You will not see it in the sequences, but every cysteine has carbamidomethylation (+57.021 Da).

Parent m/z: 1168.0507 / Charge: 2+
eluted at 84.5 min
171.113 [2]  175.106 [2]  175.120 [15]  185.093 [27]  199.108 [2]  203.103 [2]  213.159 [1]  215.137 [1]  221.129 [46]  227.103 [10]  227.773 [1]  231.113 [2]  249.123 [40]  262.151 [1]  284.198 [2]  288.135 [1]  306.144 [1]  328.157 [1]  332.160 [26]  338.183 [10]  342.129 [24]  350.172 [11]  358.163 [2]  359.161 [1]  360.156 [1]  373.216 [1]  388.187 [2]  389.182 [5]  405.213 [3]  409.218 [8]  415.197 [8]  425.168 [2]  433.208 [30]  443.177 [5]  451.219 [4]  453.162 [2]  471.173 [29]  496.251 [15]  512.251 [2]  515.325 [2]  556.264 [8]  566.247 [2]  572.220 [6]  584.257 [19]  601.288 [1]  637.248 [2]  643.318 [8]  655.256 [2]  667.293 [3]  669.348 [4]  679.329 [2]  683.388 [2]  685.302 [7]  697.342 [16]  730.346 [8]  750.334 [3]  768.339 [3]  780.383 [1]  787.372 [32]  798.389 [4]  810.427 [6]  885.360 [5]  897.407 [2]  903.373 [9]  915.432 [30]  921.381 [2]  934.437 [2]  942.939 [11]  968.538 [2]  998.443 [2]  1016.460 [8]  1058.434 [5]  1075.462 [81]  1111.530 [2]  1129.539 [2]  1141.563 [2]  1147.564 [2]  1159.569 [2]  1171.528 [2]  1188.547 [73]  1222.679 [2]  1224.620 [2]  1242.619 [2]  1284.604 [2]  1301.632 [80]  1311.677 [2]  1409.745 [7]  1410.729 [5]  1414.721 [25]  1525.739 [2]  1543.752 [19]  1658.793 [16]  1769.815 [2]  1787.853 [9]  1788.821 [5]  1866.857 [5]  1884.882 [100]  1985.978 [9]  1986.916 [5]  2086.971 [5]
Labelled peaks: y16 = 1884.882; y9 = 1075.462; y11 = 1301.632; y10 = 1188.547; a2 = 221.129; b2 = 249.123; y7 = 787.372; b4-18 = 433.208; y8 = 915.432; PEDE internal = 471.173; TT-18 internal = 185.093; b3-18 = 332.160; y12 = 1414.721; PED internal = 342.129; y13 = 1543.752; PEDEI internal = 584.257; PEDEIL internal = 697.342; y14 = 1658.793; y4 = 496.251; y1 = 175.120; b3 = 350.172; y16^2 = 942.939; PE internal = 227.103; y2 = 338.183; b8-18 = 903.373; y15 = 1787.853; y5 = 643.318; y6 = 730.346; y3 = 409.218; b9-18 = 1016.460; y9-17 = 1058.434; y18 = 2086.971; TPED internal = 443.177; y16-18 = 1866.857; b4 = 451.219; DEI internal = 358.163; y10-17 = 1171.528; TP internal = 199.108; b2-18 = 231.113; b10-18 = 1129.539; TT internal = 203.103; y16-17^2 = 934.437; y15-18 = 1769.815; y13-18 = 1525.739; b11-18 = 1242.619; b10 = 1147.564; y11-17 = 1284.604; b8 = 921.381; TP-28 internal = 171.113; TT-28 internal = 175.106; y8-18 = 897.407; FSA-18 internal = 288.135; FSA internal = 306.144
Best match: TFTTPEDEILLCQGSFSAYR, probability 99%
Calculated mass: 2334.0838 Da | Precursor mass error: +1.3 ppm | Intensity explained: 86% | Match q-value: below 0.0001 | Protein: Histidinol-phosphate aminotransferase (hisC, Q1D556) | Residues: 102-121 | Species: Myxococcus xanthus | Order not shown by the fragments: T1-F2

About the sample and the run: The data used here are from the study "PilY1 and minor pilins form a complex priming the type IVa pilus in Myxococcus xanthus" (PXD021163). Sample organism: Myxococcus xanthus DK 1622. Conditions of this sample: strain: DK1622 derivative. The proteins had been digested by trypsin. Acquired on Q Exactive.